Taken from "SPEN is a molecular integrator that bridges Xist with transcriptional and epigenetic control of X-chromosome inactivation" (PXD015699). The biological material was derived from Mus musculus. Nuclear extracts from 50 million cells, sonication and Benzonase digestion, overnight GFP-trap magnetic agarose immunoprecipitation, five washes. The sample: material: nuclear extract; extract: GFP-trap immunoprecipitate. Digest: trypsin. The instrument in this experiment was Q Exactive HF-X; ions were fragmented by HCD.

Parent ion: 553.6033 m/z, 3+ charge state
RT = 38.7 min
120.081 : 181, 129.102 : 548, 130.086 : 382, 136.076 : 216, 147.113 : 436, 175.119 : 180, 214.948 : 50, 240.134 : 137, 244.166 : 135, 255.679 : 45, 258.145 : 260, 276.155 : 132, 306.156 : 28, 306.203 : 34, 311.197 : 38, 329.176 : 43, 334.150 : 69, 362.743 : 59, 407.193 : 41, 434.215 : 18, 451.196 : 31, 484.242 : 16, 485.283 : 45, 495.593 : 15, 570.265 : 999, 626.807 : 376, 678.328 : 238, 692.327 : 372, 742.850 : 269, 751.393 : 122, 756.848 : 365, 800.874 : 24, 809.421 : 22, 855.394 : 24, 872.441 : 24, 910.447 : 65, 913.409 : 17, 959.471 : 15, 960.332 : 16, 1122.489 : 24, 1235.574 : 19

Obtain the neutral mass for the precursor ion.
M = (m/z − 1.00728) × 3 = 1657.788 Da.

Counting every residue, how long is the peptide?
13 amino acid residues.

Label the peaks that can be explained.
147.113: y1 | 276.155: y2 | 407.193: y3 | 692.327: y6 | 855.394: y7 | 329.176: b5²⁺ | 484.242: b7²⁺ | 570.265: b9²⁺ | 626.807: b10²⁺ | 756.848: b12²⁺ | 129.102: y1-H2O | 130.086: y1-NH3 | 258.145: y2-H2O | 678.328: y11-H2O²⁺ | 742.850: y12-H2O²⁺ | 1122.489: b9-NH3 | 1235.574: b10-NH3 | 120.081: imm(F) | 136.076: imm(Y)

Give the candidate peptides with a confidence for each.
- REQSRFYGDLMEK (confident)

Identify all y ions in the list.
y1, y2, y3, y6 and y7.

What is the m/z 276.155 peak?
The signal at m/z 276.155 is annotated y2: the last 2 residues (EK), charge 1+.